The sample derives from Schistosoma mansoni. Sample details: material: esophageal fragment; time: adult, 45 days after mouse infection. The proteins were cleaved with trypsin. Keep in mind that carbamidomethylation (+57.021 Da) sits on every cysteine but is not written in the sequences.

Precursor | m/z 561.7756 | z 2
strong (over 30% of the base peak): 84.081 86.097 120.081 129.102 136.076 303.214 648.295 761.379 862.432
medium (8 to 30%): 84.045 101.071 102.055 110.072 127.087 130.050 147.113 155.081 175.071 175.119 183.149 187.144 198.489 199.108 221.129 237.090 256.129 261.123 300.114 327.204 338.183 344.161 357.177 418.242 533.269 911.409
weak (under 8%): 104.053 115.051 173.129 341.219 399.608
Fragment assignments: y1 +R = 175.119, y2 +K = 303.214, y3 +D = 418.242, y4 +D = 533.269, y5 +D = 648.295, y6 +L = 761.379, y7 +T = 862.432, b2 +[+42.0106]-AF = 261.123, b3-H2O = 344.161, Imm-K-NH3 = 84.081, Imm-L/I = 86.097, Imm-F = 120.081
Peptide matches:
#1 [+42.0106]-AFTLDDDKR | high, 99%
Chemical formula: C48H75N13O18 | Calculated monoisotopic mass: 1121.5353 Da | Share of listed intensity explained: 47% | Cleavages seen: 7 of 8